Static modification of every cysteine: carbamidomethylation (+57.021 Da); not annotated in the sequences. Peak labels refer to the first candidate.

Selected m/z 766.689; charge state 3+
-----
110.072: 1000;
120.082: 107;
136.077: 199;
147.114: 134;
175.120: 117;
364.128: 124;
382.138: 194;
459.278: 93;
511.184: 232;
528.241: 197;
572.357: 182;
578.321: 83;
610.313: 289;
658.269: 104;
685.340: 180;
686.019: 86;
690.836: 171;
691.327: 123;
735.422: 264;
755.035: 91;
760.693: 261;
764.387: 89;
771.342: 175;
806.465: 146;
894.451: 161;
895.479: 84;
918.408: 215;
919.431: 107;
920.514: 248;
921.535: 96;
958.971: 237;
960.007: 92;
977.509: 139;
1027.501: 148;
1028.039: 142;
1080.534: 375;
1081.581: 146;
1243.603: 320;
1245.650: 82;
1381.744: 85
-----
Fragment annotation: y1 +R (175.120), y4 +NAV (459.278), y5 +L (572.357), y6 +Y (735.422), y7 +A (806.465), y8 +N (920.514), y9 +C (1080.534), y10 +Y (1243.603), y11++ +H (690.836), y14++ +FLF (894.451), y15++ +E (958.971), y16++ +H (1027.501), y16+++ (685.340), b3 +(+42.01)-SDH (382.138), b4 +E (511.184), b6 +FL (771.342), b7 +F (918.408), b8++ +H (528.241), b3-H2O (364.128), prec-H2O+++ (760.693), Imm-H (110.072), Imm-F (120.082), Imm-Y (136.077)
Suggested sequence: (+42.01)-SDHEFLFHYCNAYLNAVR
Estimated confidence: 99%
Modified residues: acetylation on the N-terminus; Calculated monoisotopic mass: 2297.0324 Da; Share of listed intensity explained: 73%; Bonds covered: 13 of 17; Observed mass: 2297.045 Da; Stretches of unproven order: S1-D2, F5-L6, N15-V17

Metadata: The sample originates from Homo sapiens. The proteins underwent trypsin digestion. The method of fragmentation was HCD.